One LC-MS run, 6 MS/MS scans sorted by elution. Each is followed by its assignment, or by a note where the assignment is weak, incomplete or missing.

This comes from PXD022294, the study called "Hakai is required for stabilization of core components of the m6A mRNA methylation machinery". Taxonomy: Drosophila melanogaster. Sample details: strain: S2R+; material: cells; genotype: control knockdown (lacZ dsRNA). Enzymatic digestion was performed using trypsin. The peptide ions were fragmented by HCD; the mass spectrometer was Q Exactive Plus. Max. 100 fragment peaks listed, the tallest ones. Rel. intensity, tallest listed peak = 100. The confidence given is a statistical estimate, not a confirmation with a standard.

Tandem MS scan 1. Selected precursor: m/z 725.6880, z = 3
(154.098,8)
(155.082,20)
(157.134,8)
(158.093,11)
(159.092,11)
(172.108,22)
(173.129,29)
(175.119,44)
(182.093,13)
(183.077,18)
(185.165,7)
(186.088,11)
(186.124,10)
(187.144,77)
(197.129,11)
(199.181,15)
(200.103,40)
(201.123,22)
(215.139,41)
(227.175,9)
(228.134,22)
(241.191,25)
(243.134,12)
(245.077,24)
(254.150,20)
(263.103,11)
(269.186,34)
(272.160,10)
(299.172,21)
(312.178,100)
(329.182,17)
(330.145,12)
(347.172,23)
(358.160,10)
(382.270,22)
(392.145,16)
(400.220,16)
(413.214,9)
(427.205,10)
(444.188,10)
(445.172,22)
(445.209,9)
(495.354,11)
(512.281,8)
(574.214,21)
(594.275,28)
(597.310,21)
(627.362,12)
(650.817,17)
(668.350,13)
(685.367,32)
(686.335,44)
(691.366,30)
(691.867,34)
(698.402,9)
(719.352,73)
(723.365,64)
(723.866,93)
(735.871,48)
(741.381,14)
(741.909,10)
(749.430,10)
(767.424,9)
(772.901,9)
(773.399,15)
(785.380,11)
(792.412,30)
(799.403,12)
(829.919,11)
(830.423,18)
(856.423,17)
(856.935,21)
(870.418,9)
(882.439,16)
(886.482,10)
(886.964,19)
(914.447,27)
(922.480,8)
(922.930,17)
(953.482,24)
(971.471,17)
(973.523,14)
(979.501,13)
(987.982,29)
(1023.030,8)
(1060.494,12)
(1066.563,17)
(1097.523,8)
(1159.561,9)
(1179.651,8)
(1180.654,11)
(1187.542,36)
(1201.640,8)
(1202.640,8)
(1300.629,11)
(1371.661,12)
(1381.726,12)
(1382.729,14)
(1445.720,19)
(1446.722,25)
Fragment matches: y2 = 312.178, prec-18(3+) = 719.352, y5-18 = 723.365, y12(2+) = 735.871, y11(2+) = 686.335, y1 = 175.119, EL-28 internal = 215.139, b2 = 200.103, y9 = 1187.542, y13(2+) = 792.412, y16(2+) = 987.982, IS-28 internal = 173.129, y9(2+) = 594.275, y15(2+) = 914.447, DE internal = 245.077, b3 = 347.172, a2 = 172.108, IS internal = 201.123, b4-17 = 445.172, b5-17 = 574.214, y14(2+) = 856.935, AIS-18 internal = 254.150, b2-17 = 183.077, b8-18 = 856.423, y7 = 971.471, y10(2+) = 650.817, FDE internal = 392.145, y5 = 741.381, b2-18 = 182.093, y11 = 1371.661, EL internal = 243.134, b3-17 = 330.145, y1-17 = 158.093, b7-18 = 785.380, immonium W = 159.092, FD internal = 263.103, y10 = 1300.629, y3 = 427.205, DEL internal = 358.160, AIS internal = 272.160, b4-18 = 444.188, y6 = 870.418
Candidates, best first:
* QAFDELVAISETEWKDHR as its M+1 isotope (99%)
Chemical formula: C96H144N26O32; Explained intensity: 52%; Bond coverage: 14 of 17

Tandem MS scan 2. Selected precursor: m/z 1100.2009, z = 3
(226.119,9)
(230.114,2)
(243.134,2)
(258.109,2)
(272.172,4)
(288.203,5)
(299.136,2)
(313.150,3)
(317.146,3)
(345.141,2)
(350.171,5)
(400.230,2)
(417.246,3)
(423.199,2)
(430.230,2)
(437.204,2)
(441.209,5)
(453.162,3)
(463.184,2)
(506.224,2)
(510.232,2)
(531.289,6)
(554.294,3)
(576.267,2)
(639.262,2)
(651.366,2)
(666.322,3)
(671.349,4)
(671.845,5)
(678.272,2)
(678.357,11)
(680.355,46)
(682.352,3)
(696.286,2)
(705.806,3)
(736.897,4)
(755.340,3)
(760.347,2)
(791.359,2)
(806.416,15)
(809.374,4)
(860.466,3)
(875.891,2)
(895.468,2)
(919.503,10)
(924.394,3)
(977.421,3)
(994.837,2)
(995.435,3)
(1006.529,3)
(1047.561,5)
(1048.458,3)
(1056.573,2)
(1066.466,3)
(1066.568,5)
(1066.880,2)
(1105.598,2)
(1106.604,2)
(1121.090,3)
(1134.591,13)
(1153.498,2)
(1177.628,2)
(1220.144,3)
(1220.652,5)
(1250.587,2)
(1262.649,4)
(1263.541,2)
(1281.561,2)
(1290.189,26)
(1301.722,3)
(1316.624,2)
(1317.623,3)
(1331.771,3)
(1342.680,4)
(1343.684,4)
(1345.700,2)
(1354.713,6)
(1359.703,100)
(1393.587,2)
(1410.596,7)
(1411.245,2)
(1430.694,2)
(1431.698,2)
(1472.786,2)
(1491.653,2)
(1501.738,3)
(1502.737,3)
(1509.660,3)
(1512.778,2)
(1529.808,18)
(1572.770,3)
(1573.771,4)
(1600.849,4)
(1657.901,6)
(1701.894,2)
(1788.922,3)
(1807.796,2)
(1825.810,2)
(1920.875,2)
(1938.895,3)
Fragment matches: y11 = 1359.703, y11(2+) = 680.355, y13 = 1529.808, y6 = 806.416, y9 = 1134.591, y5 = 678.357, y7 = 919.503, PQ internal = 226.119, b14 = 1410.596, y4 = 531.289, y2 = 288.203, y8 = 1047.561, y11-17(2+) = 671.845, PQSQ internal = 441.209, b3 = 350.171, y11-18(2+) = 671.349, y10 = 1262.649, y14 = 1600.849, y11-17 isotope = 1343.684, y12(2+) = 736.897, y11-17 = 1342.680, b8 = 809.374, b15 = 1509.660, b9 = 924.394, PQSQIQ internal = 682.352, y16 = 1788.922, b11 = 1066.466, b11-18 = 1048.458, PQSQI internal = 554.294, STAG internal = 317.146, y3 = 417.246, b10-18 = 977.421, PQS internal = 313.150, b10 = 995.435, b20 = 1938.895, YSSD internal = 453.162, y12 = 1472.786, b19 = 1825.810, b8-18 = 791.359, b6 = 639.262, b7-18 = 678.272, b7 = 696.286, b15-18 = 1491.653, b13 = 1281.561, y15 = 1701.894, b20-18 = 1920.875, b5-18 = 506.224, b4 = 437.204, b13-18 = 1263.541, y13-17 = 1512.778, AAS internal = 230.114, QE internal = 258.109, b12 = 1153.498, SQE internal = 345.141, b19-18 = 1807.796, b14-17 = 1393.587, EI internal = 243.134
Candidates, best first:
* SVYSSDGLDAASQEVSTAGLPQSQIQFNEIR as its M+1 isotope (99%)
Chemical formula: C140H221N39O53; Explained intensity: 73%; Bond coverage: 26 of 30

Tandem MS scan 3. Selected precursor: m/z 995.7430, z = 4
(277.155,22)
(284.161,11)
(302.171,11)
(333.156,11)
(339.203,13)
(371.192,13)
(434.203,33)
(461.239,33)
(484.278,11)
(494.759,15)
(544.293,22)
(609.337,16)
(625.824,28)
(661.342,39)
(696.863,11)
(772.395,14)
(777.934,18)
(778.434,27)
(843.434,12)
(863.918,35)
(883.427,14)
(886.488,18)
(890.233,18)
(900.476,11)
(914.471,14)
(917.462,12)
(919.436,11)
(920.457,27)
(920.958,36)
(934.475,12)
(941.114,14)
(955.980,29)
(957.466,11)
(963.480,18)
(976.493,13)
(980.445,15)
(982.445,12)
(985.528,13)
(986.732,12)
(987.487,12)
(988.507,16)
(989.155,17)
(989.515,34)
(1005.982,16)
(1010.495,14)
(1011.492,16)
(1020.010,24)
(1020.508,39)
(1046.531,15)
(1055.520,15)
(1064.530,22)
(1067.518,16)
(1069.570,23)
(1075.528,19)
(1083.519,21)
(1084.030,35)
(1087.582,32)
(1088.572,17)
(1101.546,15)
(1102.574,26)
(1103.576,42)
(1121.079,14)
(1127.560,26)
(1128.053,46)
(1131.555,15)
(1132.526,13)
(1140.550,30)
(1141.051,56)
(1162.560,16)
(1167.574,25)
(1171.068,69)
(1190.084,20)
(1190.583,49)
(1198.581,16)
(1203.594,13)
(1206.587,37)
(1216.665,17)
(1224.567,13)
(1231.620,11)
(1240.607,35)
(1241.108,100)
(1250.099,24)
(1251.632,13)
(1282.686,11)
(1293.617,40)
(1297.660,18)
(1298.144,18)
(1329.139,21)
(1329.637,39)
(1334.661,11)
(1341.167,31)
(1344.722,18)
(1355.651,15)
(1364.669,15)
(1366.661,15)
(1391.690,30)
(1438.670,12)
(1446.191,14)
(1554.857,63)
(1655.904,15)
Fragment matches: y24-18(2+) = 1241.108, y22(2+) = 1171.068, y21(2+) isotope = 1128.053, y25(2+) = 1293.617, y26(2+) isotope = 1329.637, y19(2+) isotope = 1020.508, y23(2+) = 1206.587, y17(2+) isotope = 920.958, y16(2+) = 863.918, y20(2+) = 1084.030, y9 = 989.515, b4-18 = 461.239, NFAT internal = 434.203, b11 = 1087.582, y18(2+) = 955.980, y17(2+) = 920.457, y21(2+) = 1127.560, y24(2+) = 1250.099, y19(2+) = 1020.010, b11-18 = 1069.570, b2 = 277.155, y26(2+) = 1329.139, y20-17(2+) = 1075.528, y19-17(2+) = 1011.492, b10 = 988.507, y22-17(2+) = 1162.560, y27(2+) = 1364.669, y12 = 1355.651, y28(2+) = 1446.191, TTPA internal = 371.192, y11-17 = 1224.567, b9 = 917.462, NFA internal = 333.156
Candidates, best first:
* YLTTPAAQAAVYAASSASSQQAISNAVNDHGPNNFATIR as its M+2 isotope (90%)
Chemical formula: C171H265N51O59; Explained intensity: 43%; Bond coverage: 18 of 38

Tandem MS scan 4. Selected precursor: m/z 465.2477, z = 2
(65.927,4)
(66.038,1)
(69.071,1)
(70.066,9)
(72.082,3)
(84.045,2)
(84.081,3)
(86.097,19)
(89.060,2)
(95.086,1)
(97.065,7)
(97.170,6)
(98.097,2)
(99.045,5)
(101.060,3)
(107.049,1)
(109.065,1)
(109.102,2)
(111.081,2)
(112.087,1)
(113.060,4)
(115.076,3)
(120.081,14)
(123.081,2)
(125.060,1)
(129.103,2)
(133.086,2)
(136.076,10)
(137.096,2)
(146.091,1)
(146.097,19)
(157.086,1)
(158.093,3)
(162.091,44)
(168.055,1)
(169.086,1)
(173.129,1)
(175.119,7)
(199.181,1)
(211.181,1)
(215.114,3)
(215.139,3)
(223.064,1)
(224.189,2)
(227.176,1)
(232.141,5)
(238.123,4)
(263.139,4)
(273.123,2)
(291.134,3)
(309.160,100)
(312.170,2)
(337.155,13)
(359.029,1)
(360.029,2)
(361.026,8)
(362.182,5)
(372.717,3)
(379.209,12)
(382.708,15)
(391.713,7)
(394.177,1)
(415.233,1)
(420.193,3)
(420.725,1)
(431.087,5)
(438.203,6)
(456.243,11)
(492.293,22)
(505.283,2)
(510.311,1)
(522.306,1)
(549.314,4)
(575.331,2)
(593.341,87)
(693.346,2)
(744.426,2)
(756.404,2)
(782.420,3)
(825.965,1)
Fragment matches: a2 = 309.160, y5 = 593.341, y4 = 492.293, a1 = 146.097, immonium L/I = 86.097, immonium F = 120.081, b2 = 337.155, y3 = 379.209, prec-18(2+) = 456.243, immonium Y = 136.076, y1 = 175.119, b3 = 438.203, y3-17 = 362.182, y2 = 232.141, y1-17 = 158.093, b3-18 = 420.193, TL internal = 215.139, y2-17 = 215.114, y5-18 = 575.331, y6 = 756.404, immonium R-17 = 112.087
Candidates, best first:
* (+26.02)-FYTLFGR (65%)

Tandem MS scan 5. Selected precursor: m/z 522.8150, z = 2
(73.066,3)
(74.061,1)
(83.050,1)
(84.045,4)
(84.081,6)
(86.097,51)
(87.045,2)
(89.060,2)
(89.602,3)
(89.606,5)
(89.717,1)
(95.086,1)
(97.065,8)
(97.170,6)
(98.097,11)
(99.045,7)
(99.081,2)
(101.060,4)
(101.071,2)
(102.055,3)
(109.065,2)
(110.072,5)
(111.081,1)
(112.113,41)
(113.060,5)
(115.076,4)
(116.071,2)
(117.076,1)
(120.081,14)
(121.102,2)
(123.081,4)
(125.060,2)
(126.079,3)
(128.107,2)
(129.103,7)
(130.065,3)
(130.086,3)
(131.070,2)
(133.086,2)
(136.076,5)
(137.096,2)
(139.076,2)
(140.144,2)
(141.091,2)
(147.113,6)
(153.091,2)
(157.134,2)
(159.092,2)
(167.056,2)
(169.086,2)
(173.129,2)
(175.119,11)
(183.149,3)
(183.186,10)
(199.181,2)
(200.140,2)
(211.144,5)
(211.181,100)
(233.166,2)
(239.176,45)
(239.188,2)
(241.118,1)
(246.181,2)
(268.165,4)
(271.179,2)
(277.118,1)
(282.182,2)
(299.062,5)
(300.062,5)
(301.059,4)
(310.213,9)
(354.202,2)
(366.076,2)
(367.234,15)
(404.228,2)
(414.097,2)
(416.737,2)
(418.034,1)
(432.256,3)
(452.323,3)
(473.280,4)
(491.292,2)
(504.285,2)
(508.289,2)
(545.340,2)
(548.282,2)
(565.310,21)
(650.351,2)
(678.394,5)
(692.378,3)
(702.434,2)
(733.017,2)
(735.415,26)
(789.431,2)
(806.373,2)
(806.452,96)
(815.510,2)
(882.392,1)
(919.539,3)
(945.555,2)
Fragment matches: a2 = 211.181, y8 = 806.452, immonium L/I = 86.097, b2 = 239.176, y7 = 735.415, y5 = 565.310, b4 = 367.234, immonium F = 120.081, y1 = 175.119, a1 = 98.097, b3 = 310.213, y6 = 678.394, y9 = 919.539, y8-17 = 789.431, y5-17 = 548.282, y3-17 = 404.228, y4 = 508.289
Candidates, best first:
* (+26.02)-VLAGIGSFVR (80%)

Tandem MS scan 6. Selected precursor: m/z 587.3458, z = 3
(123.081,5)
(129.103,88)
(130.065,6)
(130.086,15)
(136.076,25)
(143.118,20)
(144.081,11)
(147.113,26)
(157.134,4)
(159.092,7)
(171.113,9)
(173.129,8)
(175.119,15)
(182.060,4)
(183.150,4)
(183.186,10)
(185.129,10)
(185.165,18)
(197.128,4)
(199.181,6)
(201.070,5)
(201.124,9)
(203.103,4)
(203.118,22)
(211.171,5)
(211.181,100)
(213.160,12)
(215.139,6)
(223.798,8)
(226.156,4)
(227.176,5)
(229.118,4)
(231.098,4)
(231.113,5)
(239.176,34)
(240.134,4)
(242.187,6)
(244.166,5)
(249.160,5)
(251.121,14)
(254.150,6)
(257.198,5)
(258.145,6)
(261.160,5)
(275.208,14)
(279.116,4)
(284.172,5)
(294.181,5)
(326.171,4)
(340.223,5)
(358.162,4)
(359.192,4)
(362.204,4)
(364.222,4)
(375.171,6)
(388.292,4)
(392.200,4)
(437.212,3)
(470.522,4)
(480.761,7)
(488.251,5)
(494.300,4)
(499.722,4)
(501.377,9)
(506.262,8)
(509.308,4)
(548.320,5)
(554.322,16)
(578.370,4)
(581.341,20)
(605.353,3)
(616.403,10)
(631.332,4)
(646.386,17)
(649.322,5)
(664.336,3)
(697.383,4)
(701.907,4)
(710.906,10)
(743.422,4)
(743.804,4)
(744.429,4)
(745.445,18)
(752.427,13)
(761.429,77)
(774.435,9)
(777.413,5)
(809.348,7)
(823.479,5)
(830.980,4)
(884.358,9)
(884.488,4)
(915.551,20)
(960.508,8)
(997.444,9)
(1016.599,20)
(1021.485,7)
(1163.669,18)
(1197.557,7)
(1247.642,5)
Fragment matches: a2 = 211.181, y1-18 = 129.103, y13(2+) = 761.429, b2 = 239.176, y1 = 147.113, y8 = 915.551, GL-28 internal = 143.118, prec-18(3+) = 581.341, y9 = 1016.599, y10 = 1163.669, y6 = 745.445, y11(2+) = 646.386, y1-17 = 130.086, y2 = 275.208, y13-18(2+) = 752.427, y5 = 616.403, y12(2+) = 710.906, y4 = 501.377, GL internal = 171.113, DL-28 internal = 201.124, TEKF internal = 506.262, EK internal = 258.145, LL-28 internal = 199.181, LK internal = 242.187, LT internal = 215.139, b3 = 340.223, y2-18 = 257.198, LL internal = 227.176, TE-28 internal = 203.103, b8-18 = 884.488, LED internal = 358.162, TE internal = 231.098, EK-18 internal = 240.134, y12-18(2+) = 701.907, y3 = 388.292, b6 = 744.429, TEK internal = 359.192, DL internal = 229.118, LT-18 internal = 197.128, y6-18(2+) = 364.222
Candidates, best first:
* (+26.02)-VLTEKFTGLEDLLKK (65%)